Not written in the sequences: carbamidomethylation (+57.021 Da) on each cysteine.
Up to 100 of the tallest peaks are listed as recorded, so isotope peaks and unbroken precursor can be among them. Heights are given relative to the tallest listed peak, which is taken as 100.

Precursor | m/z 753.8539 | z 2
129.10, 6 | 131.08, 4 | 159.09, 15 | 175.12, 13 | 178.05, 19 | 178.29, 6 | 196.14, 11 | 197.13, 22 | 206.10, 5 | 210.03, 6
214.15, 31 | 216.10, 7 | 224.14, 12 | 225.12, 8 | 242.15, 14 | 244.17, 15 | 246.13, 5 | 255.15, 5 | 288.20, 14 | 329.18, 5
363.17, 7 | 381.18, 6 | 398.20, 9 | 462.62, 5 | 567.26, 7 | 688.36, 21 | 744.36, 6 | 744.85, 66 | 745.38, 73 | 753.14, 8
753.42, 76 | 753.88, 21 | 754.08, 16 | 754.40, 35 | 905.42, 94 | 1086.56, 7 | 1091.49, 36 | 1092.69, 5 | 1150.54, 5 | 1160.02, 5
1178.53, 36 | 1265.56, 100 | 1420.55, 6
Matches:
- QLSSWCGPSSEIR | confident, 99%
Modified residues: only the fixed ones; Formula: C63H99N19O22S; Intensity explained: 63%; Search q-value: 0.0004; Source protein: Processing of 1, ribonuclease P/MRP family, (S. cerevisiae) (Pop1, Q8K205); Protein positions: 839-851; Measured neutral mass: 1505.693 Da
Fragment matches: 1265.56: y11 | 905.42: y8 | 745.38: y7 | 744.85: p-H2O(2+) | 1091.49: y9 | 1178.53: y10 | 214.15: a2 | 688.36: y6 | 159.09: Imm-W | 288.20: y2 | 242.15: b2 | 175.12: y1 | 224.14: b2-H2O | 398.20: b4-H2O | 225.12: b2-NH3 | 329.18: b3

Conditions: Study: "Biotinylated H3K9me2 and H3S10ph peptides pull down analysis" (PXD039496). Sampled organism(s): Mus musculus. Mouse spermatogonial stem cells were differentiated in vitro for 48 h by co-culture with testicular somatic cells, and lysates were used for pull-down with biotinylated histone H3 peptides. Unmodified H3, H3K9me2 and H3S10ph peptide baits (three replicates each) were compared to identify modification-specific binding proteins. Recorded for this sample: strain: EGFP-SSC cell line; material: spermatogonial stem cell lysate; treatment: H3K9me2 peptide bait; time: 48 h differentiation co-culture; extract: biotin-streptavidin peptide pull-down, on-bead digest. The protein sample was treated with trypsin for digestion. Run on Orbitrap Fusion Lumos. The peak lists were processed by MaxQuant, which moves fragments of known charge to their 1+ m/z.